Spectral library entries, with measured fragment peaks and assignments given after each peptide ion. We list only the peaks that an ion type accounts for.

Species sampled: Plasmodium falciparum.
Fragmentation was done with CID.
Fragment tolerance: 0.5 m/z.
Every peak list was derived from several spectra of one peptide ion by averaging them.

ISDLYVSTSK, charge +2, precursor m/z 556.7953
<pre>
201.1, 11 = b_2;
316.3, 9 = b_3;
335.3, 16 = y_3;
401.4, 10 = a_4;
404.3, 6 = y_4-H2O;
422.3, 30 = y_4;
429.1, 15 = b_4;
548.0, 100 = precursor-H2O^2;
574.2, 7 = b_5-H2O;
592.4, 12 = b_5;
663.4, 7 = a_6;
684.4, 54 = y_6;
685.3, 26 = y_6 13C;
691.3, 23 = b_6;
912.5, 37 = y_8;
913.6, 17 = y_8 13C;
999.5, 17 = y_9
</pre>
Chance of being right: 99%

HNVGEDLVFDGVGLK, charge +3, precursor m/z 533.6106
<pre>
317.3, 4 = y_3;
383.4, 29 = b_7^2;
417.9, 26 = y_8^2;
432.9, 51 = b_8^2;
473.3, 14 = y_5;
588.4, 23 = y_6;
589.4, 5 = y_6 13C;
642.0, 12 = b_12^2;
652.3, 32 = b_6;
727.1, 23 = b_14^2;
735.5, 100 = y_7;
736.5, 31 = y_7 13C;
765.4, 74 = b_7;
766.4, 20 = b_7 13C;
834.6, 16 = y_8;
835.6, 6 = y_8 13C;
864.5, 22 = b_8;
865.5, 7 = b_8 13C
</pre>
Chance of being right: 99%